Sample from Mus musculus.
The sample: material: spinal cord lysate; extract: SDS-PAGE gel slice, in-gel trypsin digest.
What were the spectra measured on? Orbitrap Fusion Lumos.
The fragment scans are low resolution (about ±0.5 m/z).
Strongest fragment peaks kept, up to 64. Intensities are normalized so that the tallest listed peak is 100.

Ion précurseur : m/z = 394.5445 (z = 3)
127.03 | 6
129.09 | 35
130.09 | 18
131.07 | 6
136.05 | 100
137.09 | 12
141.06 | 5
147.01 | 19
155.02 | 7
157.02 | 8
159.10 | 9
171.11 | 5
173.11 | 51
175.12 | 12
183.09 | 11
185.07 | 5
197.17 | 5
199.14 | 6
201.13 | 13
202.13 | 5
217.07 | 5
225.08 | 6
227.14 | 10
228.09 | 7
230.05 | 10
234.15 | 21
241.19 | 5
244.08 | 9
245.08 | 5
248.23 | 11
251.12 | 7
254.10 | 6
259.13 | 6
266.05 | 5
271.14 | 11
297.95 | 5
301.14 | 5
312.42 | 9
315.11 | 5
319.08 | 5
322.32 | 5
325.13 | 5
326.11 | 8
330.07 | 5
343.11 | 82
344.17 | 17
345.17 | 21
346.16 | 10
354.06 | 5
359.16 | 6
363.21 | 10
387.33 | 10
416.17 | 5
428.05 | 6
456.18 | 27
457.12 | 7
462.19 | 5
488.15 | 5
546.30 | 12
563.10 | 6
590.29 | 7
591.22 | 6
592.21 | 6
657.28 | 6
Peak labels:
- 147.01: y1
- 234.15: y2
- 363.21: y3
- 462.19: y4
- 343.11: b3
- 456.18: b4
- 217.07: y2-NH3
- 345.17: y3-H2O
- 325.13: b3-H2O
- 326.11: b3-NH3
- 315.11: a3
- 129.09: a1 or y1-H2O
- 136.05: immonium Y
- 457.12: b4 13C
Best match: RADLYTVESK, 0.90; alternatively LRGS(+79.97)VMIAVR, 0.05
PTMs: none; Formula: C51H84N14O18; Monoisotopic mass: 1180.6088 Da; Mass error: +2.4 ppm; Intensity explained: 45%; Measured neutral mass: 1180.612 Da